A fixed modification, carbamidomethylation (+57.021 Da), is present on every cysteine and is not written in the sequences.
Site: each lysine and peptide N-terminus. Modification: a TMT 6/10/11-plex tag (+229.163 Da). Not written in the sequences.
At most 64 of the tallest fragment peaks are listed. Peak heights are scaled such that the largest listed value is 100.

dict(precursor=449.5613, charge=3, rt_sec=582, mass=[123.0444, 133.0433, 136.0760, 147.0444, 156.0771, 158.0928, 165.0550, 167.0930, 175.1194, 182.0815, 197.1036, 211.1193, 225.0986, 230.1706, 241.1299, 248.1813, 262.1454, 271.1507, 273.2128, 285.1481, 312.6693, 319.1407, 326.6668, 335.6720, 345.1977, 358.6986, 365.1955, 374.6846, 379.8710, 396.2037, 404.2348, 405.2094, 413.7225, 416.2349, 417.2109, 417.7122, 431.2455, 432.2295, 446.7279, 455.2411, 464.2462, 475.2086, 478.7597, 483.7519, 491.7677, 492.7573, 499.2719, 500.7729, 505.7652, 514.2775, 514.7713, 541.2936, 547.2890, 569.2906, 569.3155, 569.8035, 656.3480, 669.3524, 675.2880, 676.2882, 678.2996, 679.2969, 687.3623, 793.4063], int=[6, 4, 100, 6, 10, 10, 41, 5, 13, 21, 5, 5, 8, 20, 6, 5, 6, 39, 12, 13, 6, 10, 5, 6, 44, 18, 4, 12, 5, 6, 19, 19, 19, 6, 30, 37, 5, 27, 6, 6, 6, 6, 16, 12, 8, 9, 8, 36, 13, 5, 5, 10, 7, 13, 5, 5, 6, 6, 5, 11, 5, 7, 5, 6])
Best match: DSHTRTTHY (prob. 99%)
Modified residues: only the fixed ones; Chemical formula: C54[13C]4H88N17[15N]O19; Precursor mass error: +3.2 ppm; Bonds covered: 8 of 8; Species: Mus musculus; Precursor neutral mass: 1345.662 Da; Cleavage: one end was not made by the enzyme; Order taken from the database: none
Fragment annotation:
imm. Y: 136.0760
b1: 345.1977
b2: 432.2295
y1: 182.0815
whole tag: 230.1706
b5-17^2+: 405.2094
a2: 404.2348
b5^2+: 413.7225
b3^2+: 285.1481
b7-18^2+: 505.7652
b3: 569.2906
a3: 541.2936
y2: 319.1407
b6-18^2+: 455.2411
b4^2+: 335.6720
b6^2+: 464.2462
b4-18^2+: 326.6668
b7^2+: 514.7713

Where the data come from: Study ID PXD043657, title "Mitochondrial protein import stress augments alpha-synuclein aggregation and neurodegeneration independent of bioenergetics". The sample comes from Mus musculus. The proteins were cleaved with trypsin. Instrument for these spectra: Orbitrap Fusion Lumos.